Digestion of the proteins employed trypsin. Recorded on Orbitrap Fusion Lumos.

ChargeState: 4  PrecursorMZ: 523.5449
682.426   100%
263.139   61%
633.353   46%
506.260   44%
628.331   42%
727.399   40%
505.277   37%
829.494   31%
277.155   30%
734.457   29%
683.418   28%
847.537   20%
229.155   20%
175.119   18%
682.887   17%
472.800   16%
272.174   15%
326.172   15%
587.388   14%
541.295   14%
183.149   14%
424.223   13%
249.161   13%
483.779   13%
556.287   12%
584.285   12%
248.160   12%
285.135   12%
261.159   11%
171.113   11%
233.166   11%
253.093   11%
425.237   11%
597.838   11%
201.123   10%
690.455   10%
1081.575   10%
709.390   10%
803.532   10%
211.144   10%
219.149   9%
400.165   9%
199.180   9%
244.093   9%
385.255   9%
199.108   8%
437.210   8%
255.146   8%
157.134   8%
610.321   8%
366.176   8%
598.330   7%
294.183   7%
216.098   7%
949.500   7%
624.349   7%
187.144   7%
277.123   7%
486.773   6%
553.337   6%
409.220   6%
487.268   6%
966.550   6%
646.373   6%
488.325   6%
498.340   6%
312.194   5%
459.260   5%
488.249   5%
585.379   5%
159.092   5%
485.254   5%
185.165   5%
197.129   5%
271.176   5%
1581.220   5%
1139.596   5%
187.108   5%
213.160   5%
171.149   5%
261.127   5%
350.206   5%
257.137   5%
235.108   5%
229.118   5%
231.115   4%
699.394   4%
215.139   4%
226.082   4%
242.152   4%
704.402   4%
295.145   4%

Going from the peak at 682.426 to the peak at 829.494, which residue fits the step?
A residue mass of 147.068, that of phenylalanine (F), matches the observed gap of 147.068.

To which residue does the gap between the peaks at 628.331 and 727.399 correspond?
The two peaks differ by 99.068; this matches valine (V), residue mass 99.068.

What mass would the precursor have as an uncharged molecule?
That works out to 2090.150 Da: (m/z − 1.00728) × 4.

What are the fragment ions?
| m/z | ion |
|---|---|
| 175.119 | y1 +R |
| 272.174 | y2 +P |
| 385.255 | y3 +L |
| 498.340 | y4 +L |
| 682.426 | y6 +PS |
| 829.494 | y7 +F |
| 966.550 | y8 +H |
| 483.779 | y8^2 |
| 1081.575 | y9 +D |
| 541.295 | y9^2 |
| 597.838 | y10^2 +I |
| 633.353 | y11^2 +A |
| 682.887 | y12^2 +V |
| 628.331 | b6 |
| 727.399 | b7 +V |
| 255.146 | y2-NH3 |
| 624.349 | y11-H2O^2 |
| 610.321 | b6-H2O |
| 709.390 | b7-H2O |
| 326.172 | internal-PLD |
| 366.176 | internal-IDH |
| 400.165 | internal-DHF |
| 425.237 | internal-PLDV |

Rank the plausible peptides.
SSKPLDVVAIDHFPSLLPR - 99%

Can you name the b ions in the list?
b6 and b7.

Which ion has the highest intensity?
What appears at m/z 682.426 is y6, namely the last 6 residues (PSLLPR), charge 1+.

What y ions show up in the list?
y1, y2, y3, y4, y6, y7, y8, y9, y10, y11 and y12.

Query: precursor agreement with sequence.
The calculated value is m/z 523.5454, and the resulting error is -0.9 ppm.